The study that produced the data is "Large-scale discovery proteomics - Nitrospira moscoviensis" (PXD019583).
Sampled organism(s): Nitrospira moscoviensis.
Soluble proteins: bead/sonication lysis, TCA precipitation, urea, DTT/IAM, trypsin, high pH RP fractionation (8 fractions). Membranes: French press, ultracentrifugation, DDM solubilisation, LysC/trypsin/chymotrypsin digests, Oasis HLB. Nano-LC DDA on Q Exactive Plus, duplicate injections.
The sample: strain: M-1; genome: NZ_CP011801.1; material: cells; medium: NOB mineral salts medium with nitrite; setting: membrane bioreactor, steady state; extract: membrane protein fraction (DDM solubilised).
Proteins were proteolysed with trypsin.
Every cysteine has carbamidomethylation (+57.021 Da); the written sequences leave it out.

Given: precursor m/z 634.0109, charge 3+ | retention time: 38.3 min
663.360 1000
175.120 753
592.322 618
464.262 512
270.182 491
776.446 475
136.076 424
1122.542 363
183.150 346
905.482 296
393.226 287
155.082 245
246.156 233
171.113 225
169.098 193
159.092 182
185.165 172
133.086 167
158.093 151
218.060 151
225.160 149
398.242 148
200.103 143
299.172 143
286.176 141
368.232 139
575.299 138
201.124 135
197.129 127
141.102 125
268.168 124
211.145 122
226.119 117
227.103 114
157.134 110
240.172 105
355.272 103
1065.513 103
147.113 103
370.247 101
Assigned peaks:
- 175.120: y1 +R
- 246.156: y2 +A
- 393.226: y3 +F
- 464.262: y4 +A
- 592.322: y5 +Q
- 663.360: y6 +A
- 776.446: y7 +L
- 905.482: y8 +E
- 1065.513: y9 +C
- 1122.542: y10 +G
- 171.113: b2 +LG
- 270.182: b3 +V
- 158.093: y1-17
- 575.299: y5-17
- 155.082: internal-GP
- 183.150: internal-PI-28
- 200.103: internal-AQ
- 211.145: internal-PI
- 218.060: internal-GC
- 226.119: internal-AGP
- 268.168: internal-GPI
- 299.172: internal-IGAG
Peptide: LGVIGAGPIGCELAQAFAR
Reliability: almost certain, 99%
Modifications: only the fixed ones
Molecular formula: C84H138N24O24S
Intensity explained: 72%
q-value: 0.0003
Protein: Putative Mercuric reductase (NITMOv2_1011, A0A0K2G917)
Protein's organism: Nitrospira moscoviensis
Neutral mass: 1899.011 Da
Stretches of unproven order: L1-G2, I4-I9